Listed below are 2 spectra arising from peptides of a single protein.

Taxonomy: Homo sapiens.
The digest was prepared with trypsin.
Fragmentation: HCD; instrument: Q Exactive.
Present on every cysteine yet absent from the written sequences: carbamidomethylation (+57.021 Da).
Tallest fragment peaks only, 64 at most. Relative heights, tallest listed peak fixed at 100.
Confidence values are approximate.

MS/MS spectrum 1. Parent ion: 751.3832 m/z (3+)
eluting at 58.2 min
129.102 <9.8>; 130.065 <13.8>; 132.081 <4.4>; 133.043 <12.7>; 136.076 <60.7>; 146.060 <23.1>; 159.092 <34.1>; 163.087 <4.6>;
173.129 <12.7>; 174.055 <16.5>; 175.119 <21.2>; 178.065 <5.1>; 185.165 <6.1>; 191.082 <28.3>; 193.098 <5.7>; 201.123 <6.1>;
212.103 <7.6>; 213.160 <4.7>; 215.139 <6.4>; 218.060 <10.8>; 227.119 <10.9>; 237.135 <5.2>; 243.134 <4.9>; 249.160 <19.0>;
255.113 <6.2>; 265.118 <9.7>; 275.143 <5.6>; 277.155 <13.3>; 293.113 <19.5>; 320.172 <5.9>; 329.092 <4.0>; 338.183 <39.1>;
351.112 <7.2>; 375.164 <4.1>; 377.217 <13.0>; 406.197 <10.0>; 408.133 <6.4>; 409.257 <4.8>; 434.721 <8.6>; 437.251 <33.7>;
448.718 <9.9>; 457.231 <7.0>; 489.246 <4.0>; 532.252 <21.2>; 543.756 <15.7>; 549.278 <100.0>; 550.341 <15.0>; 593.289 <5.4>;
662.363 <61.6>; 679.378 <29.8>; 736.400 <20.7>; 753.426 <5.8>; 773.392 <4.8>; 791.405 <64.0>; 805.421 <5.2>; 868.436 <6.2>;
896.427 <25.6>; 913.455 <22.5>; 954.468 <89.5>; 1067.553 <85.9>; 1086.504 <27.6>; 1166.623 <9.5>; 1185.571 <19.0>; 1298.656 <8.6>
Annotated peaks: y1 +R = 175.119 | y4 +PNY = 549.278 | y4(2+) = 275.143 | y5 +L = 662.363 | y6 +E = 791.405 | y7 +Y = 954.468 | y8 +L = 1067.553 | y9 +V = 1166.623 | b2 +SL = 201.123 | b3 +H = 338.183 | b4 +V = 437.251 | b5 +L = 550.341 | b6 +E = 679.378 | b7 +G = 736.400 | b8 +C = 896.427 | b8(2+) = 448.718 | b9 +W[+3.9949] = 1086.504 | b9(2+) = 543.756 | b10 +V = 1185.571 | b10(2+) = 593.289 | b11 +L = 1298.656 | y4-NH3 = 532.252 | y6-H2O = 773.392 | b3-H2O = 320.172 | a2 = 173.129 | a4 = 409.257 | a8 = 868.436 | internal-VL-CO = 185.165 | internal-PN = 212.103 | internal-VL = 213.160 | internal-LE-CO = 215.139 | internal-GC = 218.060 | internal-HV = 237.135 | internal-LE = 243.134 | internal-LY-CO = 249.160 | internal-YE-CO = 265.118 | internal-LY = 277.155 | internal-YE = 293.113 | internal-CW[+3.9949] = 351.112 | internal-PNY = 375.164 | internal-LYE = 406.197 | internal-GCW[+3.9949] = 408.133 | C(cam) immonium = 133.043 | Y immonium = 136.076 | W immonium = 159.092
Proposed sequence: SLHVLEGCW[+3.9949]VLYELPNYR
Chance of being right: 90%

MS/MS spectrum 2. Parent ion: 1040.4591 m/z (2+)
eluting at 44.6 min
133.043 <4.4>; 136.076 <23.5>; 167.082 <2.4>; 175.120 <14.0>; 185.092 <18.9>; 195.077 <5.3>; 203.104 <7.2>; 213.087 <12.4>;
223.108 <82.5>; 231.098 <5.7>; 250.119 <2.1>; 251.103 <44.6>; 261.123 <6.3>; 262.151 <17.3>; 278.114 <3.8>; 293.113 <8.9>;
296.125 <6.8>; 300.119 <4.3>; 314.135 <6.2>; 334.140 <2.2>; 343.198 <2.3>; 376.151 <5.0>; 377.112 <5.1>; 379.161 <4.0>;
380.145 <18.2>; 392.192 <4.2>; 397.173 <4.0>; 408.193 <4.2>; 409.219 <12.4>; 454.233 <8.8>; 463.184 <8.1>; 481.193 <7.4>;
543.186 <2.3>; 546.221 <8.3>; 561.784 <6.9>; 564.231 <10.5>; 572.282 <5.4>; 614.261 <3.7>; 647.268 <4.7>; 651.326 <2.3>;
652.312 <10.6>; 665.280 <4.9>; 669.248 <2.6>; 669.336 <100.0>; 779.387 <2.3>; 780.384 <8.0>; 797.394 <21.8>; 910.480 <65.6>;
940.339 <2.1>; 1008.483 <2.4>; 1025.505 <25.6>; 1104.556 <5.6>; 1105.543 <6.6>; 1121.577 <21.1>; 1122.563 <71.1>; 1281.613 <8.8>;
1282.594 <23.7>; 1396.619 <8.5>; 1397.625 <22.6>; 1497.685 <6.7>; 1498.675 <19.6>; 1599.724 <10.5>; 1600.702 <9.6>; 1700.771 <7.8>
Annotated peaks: y1 +R = 175.120 | y2 +S = 262.151 | y3 +F = 409.219 | y4 +Y = 572.282 | y5 +P = 669.336 | y6 +Q = 797.394 | y7 +L = 910.480 | y8 +N[+0.9840] = 1025.505 | y9 +P = 1122.563 | y9(2+) = 561.784 | y10 +C = 1282.594 | y11 +D = 1397.625 | y12 +T = 1498.675 | y13 +T = 1599.724 | y14 +T = 1700.771 | b2 +SY = 251.103 | b3 +E = 380.145 | b4 +T = 481.193 | y3-NH3 = 392.192 | y5-H2O = 651.326 | y5-NH3 = 652.312 | y6-H2O = 779.387 | y8-NH3 = 1008.483 | y9-H2O = 1104.556 | y9-NH3 = 1105.543 | b4-H2O = 463.184 | b5-H2O = 564.231 | b6-H2O = 665.280 | b8-H2O = 940.339 | a2 = 223.108 | internal-PN[+0.9840]-CO = 185.092 | internal-TT = 203.104 | internal-PN[+0.9840] = 213.087 | internal-ET = 231.098 | internal-PY = 261.123 | internal-YE = 293.113 | internal-TDC = 377.112 | internal-PYF = 408.193 | internal-PN[+0.9840]LQ = 454.233 | C(cam) immonium = 133.043 | Y immonium = 136.076
Proposed sequence: SYETTTDCPN[+0.9840]LQPYFSR
Chance of being right: 99%

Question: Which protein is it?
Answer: Gamma-crystallin C (CRYGC, P07315).

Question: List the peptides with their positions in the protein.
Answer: SYETTTDCPNLQPYFSR (16-32), SLHVLEGCWVLYELPNYR (123-140).

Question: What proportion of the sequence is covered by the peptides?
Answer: 35 of 174 residues, which is 20%.